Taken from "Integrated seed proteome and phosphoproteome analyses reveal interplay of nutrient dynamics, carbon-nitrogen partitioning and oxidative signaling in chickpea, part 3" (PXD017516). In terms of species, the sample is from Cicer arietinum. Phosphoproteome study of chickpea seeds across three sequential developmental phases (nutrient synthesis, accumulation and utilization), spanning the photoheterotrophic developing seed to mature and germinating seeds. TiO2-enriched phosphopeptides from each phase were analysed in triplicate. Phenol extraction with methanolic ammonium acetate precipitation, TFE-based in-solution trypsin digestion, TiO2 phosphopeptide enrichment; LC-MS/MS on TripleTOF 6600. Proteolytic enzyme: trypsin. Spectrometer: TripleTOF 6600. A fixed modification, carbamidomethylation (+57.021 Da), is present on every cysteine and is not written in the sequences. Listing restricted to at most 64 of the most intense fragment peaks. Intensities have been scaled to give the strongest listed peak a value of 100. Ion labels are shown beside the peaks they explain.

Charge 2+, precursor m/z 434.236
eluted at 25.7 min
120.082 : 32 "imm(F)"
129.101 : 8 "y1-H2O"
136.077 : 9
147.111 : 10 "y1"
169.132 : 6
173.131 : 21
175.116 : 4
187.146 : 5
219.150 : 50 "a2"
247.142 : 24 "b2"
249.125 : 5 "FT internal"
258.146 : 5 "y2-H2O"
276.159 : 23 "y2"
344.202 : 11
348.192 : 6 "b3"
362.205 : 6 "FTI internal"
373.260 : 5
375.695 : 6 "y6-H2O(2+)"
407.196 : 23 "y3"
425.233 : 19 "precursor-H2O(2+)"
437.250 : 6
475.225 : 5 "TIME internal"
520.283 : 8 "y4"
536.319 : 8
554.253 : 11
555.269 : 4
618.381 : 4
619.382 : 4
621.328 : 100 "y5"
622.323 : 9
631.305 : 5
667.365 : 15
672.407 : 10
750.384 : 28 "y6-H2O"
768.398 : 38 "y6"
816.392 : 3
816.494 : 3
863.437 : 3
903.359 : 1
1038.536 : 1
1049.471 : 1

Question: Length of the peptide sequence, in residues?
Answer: It has 7 residues.

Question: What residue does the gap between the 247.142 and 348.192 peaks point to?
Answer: Here the gap is 101.050, a match for threonine (T) with its residue mass of 101.048.

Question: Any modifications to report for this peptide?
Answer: No modifications to list.

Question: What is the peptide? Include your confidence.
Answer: {"VFTIMEK": 0.99}

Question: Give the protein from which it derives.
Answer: Histidine--tRNA ligase, cytoplasmic (LOC101510920, A0A1S2Y2D5), residues 759 to 765.

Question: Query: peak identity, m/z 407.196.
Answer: m/z 407.196 corresponds to y3, i.e. the last 3 residues (MEK), charge 1+.

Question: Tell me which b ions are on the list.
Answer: b2 and b3.

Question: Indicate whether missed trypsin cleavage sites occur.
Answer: Missed sites: 0.